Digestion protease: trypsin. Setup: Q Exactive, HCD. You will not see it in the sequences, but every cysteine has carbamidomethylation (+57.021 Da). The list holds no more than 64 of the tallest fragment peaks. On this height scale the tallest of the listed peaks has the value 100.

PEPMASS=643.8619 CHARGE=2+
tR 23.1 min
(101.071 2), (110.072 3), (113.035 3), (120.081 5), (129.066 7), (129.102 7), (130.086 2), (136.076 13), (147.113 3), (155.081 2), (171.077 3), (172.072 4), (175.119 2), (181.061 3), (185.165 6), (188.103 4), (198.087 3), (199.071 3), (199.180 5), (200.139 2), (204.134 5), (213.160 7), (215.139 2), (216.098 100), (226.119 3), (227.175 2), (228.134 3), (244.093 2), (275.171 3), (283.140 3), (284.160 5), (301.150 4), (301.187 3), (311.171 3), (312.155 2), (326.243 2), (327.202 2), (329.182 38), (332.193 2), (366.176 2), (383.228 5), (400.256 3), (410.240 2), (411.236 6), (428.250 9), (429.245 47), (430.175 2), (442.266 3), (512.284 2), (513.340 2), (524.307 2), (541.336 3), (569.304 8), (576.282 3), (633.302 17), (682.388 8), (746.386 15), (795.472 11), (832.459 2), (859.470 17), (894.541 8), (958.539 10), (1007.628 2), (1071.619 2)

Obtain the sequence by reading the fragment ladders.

Converting the precursor at m/z 643.8619 (2+) to neutral mass gives 1285.709 Da.

Take water plus a proton (19.018) as the start and read the y series from the C-terminus:
y1 147.113: +128.095 = K
y2 204.134: +57.021 = G
y3 275.171: +71.037 = A
y4 332.193: +57.022 = G
y5 429.245: +97.052 = P
y6 576.282: +147.037 = M(+15.99)
y7 633.302: +57.020 = G
y8 746.386: +113.084 = L/I
y9 859.470: +113.084 = L/I
y10 958.539: +99.069 = V
y11 1071.619: +113.080 = L/I
From the final y ion to the whole peptide (MH+): 215.10 = a gap (could be N + T, or Q + S, in either order)

Start at 1.007 (a proton) and follow the b series from the N-terminus:
b2 216.098: +215.091 = a gap (could be N + T, or Q + S, in either order)
b3 329.182: +113.084 = L/I
b4 428.250: +99.068 = V
b5 541.336: +113.086 = L/I

What the steps support is <gap 215.091>LVLLGM[+15.9949]PGAGK; they leave the rest open. L stands for leucine or isoleucine, which have the same mass.

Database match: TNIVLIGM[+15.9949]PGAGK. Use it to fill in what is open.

215.091 Da is TN, whose residues add up to 215.091.
Peptide mass: 1285.706 Da (calculated).

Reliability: 99%
Fragment matches: 147.113 [y1], 204.134 [y2], 275.171 [y3], 332.193 [y4], 429.245 [y5], 576.282 [y6], 633.302 [y7], 746.386 [y8], 859.470 [y9], 958.539 [y10], 1071.619 [y11], 216.098 [b2], 329.182 [b3], 428.250 [b4], 541.336 [b5], 129.102 [y1-H2O], 130.086 [y1-NH3], 512.284 [y6-CH4SO], 569.304 [y7-CH4SO], 682.388 [y8-CH4SO], 795.472 [y9-CH4SO], 894.541 [y10-CH4SO], 1007.628 [y11-CH4SO], 198.087 [b2-H2O], 199.071 [b2-NH3], 311.171 [b3-H2O], 312.155 [b3-NH3], 410.240 [b4-H2O], 524.307 [b5-NH3], 188.103 [a2], 301.187 [a3], 400.256 [a4], 513.340 [a5], 101.071 [GA-CO internal], 129.066 [GA internal], 155.081 [PG internal], 185.165 [IV-CO internal], 199.180 [LI-CO internal], 200.139 [NI-CO internal], 213.160 [IV internal], 226.119 [PGA internal], 227.175 [LI internal], 228.134 [NI internal], 283.140 [PGAG internal], 326.243 [IVL internal], 327.202 [NIV internal]